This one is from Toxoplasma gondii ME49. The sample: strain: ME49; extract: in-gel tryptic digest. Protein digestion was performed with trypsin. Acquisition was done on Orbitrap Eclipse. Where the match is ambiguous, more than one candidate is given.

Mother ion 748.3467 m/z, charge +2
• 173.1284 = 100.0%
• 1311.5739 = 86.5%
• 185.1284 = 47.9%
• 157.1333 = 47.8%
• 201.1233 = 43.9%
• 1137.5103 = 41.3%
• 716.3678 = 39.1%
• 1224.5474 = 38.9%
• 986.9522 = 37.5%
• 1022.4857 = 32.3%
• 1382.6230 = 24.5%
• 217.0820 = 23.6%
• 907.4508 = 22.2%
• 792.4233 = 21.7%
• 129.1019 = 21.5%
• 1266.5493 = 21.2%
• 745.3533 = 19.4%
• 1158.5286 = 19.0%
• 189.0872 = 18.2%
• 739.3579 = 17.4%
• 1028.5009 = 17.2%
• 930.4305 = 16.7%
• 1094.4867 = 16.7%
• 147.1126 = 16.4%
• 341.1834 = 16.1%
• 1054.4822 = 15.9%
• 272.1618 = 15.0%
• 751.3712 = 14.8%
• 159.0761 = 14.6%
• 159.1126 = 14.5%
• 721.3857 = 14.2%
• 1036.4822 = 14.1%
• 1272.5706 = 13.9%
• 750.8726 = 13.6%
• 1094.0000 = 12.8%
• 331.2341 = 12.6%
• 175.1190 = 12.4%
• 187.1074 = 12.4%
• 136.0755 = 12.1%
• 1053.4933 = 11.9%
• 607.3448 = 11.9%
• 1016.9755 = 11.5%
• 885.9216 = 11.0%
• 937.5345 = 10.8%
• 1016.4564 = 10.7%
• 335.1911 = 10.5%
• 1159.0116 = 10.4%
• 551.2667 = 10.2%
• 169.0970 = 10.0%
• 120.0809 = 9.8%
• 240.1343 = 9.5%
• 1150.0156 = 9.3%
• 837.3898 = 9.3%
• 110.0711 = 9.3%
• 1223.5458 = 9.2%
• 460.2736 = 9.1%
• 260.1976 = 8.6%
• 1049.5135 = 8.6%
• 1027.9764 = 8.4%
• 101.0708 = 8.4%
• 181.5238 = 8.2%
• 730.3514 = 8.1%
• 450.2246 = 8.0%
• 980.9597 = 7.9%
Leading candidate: IASSDDDANFEALK (99%)
Modified residues: none | Chemical formula: C63H98N16O26 | From protein: Heat shock protein 101, putative (TGME49_257990, S8GLC5) | Location: 148-161 | Observed mass: 1494.679 Da
Matched peaks:
120.0809,imm(F)
129.1019,y1-H2O
147.1126,y1
157.1333,a2
185.1284,b2
260.1976,y2
272.1618,b3
331.2341,y3
341.1834,b4-H2O
460.2736,y4
607.3448,y5
721.3857,y6
792.4233,y7
907.4508,y8
1022.4857,y9
1137.5103,y10
1224.5474,y11
1311.5739,y12
1382.6230,y13